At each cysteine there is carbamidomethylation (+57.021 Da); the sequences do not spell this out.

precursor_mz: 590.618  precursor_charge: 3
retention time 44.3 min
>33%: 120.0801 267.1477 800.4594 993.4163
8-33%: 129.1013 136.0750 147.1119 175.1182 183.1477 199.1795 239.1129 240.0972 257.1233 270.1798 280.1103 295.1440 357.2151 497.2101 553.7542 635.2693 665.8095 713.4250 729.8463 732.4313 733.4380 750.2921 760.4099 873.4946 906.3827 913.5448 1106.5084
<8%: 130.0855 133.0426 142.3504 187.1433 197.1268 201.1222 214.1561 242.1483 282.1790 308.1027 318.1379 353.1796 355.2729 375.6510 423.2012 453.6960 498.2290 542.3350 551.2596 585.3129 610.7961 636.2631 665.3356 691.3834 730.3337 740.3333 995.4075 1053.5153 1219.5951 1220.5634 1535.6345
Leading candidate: FFQQIISGVDYCHR
Match probability: 99%
Modified residues: only the fixed ones
Calculated mass: 1768.8355 Da
Backbone bonds with an ion: 9 of 13
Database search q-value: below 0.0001
Protein match: 5'-AMP-activated protein kinase catalytic subunit alpha-2 (aak-2, Q95ZQ4)
Residues: 190-203
Neutral mass: 1768.832 Da
Order taken from the database: G8-V9, Y11-H13
Fragment ions:
175.1182,y_1
635.2693,y_4
318.1379,y_4^2+
750.2921,y_5
375.6510,y_5^2+
906.3827,y_7
453.6960,y_7^2+
993.4163,y_8
497.2101,y_8^2+
1106.5084,y_9
553.7542,y_9^2+
295.1440,b_2
423.2012,b_3
551.2596,b_4
665.8095,y_11-NH3^2+
729.8463,y_12-NH3^2+
267.1477,a_2
201.1222,int(IS)
214.1561,int(QI-CO)
242.1483,int(QI)
257.1233,int(QQ)
120.0801,imm(F)
133.0426,imm(C(cam))
136.0750,imm(Y)

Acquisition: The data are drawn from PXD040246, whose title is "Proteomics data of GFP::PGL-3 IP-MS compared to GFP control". The specimen is from Caenorhabditis elegans. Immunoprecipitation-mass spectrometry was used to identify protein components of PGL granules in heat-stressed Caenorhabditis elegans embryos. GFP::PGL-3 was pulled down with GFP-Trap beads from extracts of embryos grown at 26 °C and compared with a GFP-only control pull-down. Sample details: material: embryos; treatment: heat stress (26 °C); extract: GFP-Trap immunoprecipitation. Protease for the digest: trypsin. Acquisition details: instrument Orbitrap Exploris 480, fragmentation HCD.